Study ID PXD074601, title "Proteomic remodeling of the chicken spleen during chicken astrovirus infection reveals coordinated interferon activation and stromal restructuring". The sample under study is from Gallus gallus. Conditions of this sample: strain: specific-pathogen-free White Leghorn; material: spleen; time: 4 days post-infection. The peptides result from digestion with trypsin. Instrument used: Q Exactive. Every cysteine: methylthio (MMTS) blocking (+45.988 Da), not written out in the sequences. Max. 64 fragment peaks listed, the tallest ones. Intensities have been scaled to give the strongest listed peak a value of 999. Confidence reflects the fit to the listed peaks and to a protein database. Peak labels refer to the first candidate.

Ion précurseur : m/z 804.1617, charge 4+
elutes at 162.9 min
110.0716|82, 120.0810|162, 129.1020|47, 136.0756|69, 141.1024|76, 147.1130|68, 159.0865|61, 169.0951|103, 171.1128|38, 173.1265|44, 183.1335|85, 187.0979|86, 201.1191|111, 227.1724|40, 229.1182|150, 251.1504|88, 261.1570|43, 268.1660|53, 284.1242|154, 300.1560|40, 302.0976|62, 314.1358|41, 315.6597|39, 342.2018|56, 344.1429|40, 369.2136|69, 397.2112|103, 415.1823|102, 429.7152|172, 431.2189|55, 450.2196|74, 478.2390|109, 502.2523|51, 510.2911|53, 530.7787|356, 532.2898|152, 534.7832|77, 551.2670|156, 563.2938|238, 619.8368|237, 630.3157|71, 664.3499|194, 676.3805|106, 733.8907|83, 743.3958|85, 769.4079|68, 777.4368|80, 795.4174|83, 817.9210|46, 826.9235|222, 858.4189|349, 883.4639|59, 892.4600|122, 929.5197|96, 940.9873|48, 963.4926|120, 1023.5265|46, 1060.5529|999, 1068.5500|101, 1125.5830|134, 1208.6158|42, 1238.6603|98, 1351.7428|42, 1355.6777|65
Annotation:
147.11  y1
450.22  y4
551.27  y5
664.35  y6
777.44  y7
892.46  y8
963.49  y9
1060.55  y10
530.78  y10++
431.22  b4
502.25  b5
630.32  b6
315.66  b6++
743.40  b7
858.42  b8
429.72  b8++
478.24  b9++
1068.55  b10
534.78  b10++
1125.58  b11
563.29  b11++
1238.66  b12
619.84  b12++
1351.74  b13
676.38  b13++
733.89  b14++
769.41  b15++
826.92  b16++
883.46  b17++
940.99  b18++
129.10  y1-H2O
314.14  b3-H2O
817.92  b16-H2O++
171.11  VA internal
229.12  LD internal
268.17  PLG internal
284.12  PAD internal
300.16  LDA internal
302.10  DAD internal
342.20  ILD internal
344.14  DLD internal
397.21  PADI internal
415.18  LDAD internal
510.29  PADII internal
110.07  imm H
Peptide: GHHVAQLDPLGILDADLDSSVPADIITSTDK - high, 99%
Chemical formula: C139H225N37O50
Monoisotopic mass: 3212.6201 Da
Precursor error: -0.7 ppm
Matched intensity: 79%
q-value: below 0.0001
Taxon: Gallus gallus
Precursor neutral mass: 3212.618 Da
Residues the ladder does not order: G1-V4, S19-V21, S28-D30